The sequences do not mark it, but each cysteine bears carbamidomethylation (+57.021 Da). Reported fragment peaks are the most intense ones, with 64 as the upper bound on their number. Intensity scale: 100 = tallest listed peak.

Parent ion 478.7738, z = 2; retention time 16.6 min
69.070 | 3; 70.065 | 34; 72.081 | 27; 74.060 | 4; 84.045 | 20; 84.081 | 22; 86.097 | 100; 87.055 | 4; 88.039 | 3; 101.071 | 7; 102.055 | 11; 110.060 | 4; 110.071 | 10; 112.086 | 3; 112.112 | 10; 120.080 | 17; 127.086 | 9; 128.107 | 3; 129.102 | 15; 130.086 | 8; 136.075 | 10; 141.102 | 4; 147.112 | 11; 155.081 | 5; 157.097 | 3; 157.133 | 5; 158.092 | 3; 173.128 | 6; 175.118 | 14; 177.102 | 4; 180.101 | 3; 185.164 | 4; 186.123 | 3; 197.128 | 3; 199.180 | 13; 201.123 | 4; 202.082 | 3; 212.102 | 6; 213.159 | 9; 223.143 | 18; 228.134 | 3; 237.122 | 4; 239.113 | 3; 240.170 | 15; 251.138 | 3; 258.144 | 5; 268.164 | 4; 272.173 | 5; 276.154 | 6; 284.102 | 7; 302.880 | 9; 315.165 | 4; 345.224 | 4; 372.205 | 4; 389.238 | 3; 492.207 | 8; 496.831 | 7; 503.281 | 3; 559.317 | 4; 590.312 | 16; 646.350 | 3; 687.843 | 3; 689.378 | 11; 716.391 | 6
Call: [Delta:H(2)C(2)]-QIVSNLEK (prob. 0.45); or [Delta:H(2)C(2)]-QLVSNLEK (prob. 0.45)
Mass alone cannot separate the I and L versions.
Fragment ions for the leading candidate: 86.10 immonium L/I, 72.08 immonium V, 84.08 immonium K-17, 84.05 immonium E-18, 590.31 y5, 129.10 y1-18, 240.17 a2, 102.06 immonium E, 689.38 y6, 147.11 y1, 127.09 a1, 130.09 y1-17, 101.07 immonium Q, 276.15 y2, 258.14 y2-18, 155.08 b1, 268.16 b2, 315.17 internal-SNL, 87.06 immonium N, 503.28 y4, 389.24 y3, 251.14 b2-17

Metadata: The origin of the sample is Mus musculus. For digestion, trypsin was used. Instrument and fragmentation method: Q Exactive, HCD.